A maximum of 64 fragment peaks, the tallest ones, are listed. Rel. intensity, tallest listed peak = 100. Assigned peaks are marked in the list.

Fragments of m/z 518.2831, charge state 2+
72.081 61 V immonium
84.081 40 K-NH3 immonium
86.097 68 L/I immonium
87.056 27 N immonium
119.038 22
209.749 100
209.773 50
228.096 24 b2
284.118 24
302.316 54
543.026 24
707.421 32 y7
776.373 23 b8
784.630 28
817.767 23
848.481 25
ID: (ac)-ANTPHGGVLK
Posterior probability: 90%
Could also be: n/a
Formula: C45H74N14O14 | Calculated monoisotopic mass: 1034.5509 Da | Precursor mass error: +0.7 ppm | Intensity explained: 44% | Cleavages seen: 3 of 9 | Protein: Sulfate adenylyltransferase (MET3, A0A9P7CE10) | Protein positions: 2-11 | Taxon: Rhizopus oryzae

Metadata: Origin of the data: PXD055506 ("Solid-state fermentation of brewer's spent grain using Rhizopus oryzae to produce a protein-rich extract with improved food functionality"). The study covers Hordeum vulgare and Rhizopus arrhizus. Proteins extracted in iST PreOmics Lyse buffer with focused ultrasonication, digested with the iST PreOmics kit; LC-MS/MS on a Q Exactive HF. Sample conditions: treatment: solid-state fermentation with Rhizopus oryzae; material: brewer's spent grain. Enzymatic digestion was performed using trypsin. The fragmentation method was HCD, and the measurements were made on Q Exactive HF.